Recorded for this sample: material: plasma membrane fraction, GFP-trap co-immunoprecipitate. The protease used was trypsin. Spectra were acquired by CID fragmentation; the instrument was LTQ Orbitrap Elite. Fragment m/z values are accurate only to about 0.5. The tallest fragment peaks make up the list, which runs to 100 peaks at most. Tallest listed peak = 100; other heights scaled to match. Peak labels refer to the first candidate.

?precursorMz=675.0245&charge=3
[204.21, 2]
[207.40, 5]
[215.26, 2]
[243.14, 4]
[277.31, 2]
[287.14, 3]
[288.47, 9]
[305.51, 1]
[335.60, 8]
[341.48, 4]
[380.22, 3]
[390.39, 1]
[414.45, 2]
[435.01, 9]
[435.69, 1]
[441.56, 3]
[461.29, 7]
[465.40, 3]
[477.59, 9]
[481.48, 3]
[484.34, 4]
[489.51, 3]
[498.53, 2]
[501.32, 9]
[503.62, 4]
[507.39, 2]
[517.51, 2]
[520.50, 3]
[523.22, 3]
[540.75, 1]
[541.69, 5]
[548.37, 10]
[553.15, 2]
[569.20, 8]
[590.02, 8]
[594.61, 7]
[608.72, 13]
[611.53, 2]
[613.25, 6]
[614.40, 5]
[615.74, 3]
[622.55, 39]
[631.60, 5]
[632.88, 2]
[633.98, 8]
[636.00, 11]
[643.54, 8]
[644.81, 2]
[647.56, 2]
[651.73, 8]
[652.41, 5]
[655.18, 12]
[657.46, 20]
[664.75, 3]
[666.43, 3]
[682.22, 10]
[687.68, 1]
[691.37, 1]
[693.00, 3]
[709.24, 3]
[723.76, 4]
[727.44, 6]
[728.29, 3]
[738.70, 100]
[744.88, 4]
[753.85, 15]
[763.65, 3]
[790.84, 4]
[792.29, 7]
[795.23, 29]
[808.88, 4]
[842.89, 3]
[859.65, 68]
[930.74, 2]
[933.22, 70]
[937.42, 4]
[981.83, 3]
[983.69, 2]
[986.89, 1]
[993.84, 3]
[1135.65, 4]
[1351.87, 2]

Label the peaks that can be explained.
435.01 (b4) | 548.37 (b5) | 608.72 (y11²⁺) | 622.55 (y16³⁺) | 636.00 (b11²⁺) | 682.22 (y12²⁺) | 738.70 (y13²⁺) | 795.23 (y14²⁺) | 859.65 (y15²⁺) | 933.22 (y16²⁺)

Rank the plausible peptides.
1) ASFELIFAFDEVISLGHK | 0.99

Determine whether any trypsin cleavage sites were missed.
None present.

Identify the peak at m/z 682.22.
Assignment for m/z 682.22: y12²⁺, i.e. the last 12 residues (FAFDEVISLGHK), charge 2+.

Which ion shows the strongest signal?
Peak at m/z 738.70, assigned y13²⁺: the last 13 residues (IFAFDEVISLGHK), charge 2+.

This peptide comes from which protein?
Coatomer subunit delta (At5g05010, Q93Y22), residues 105 to 122; it is shared, with other genes numbering 1.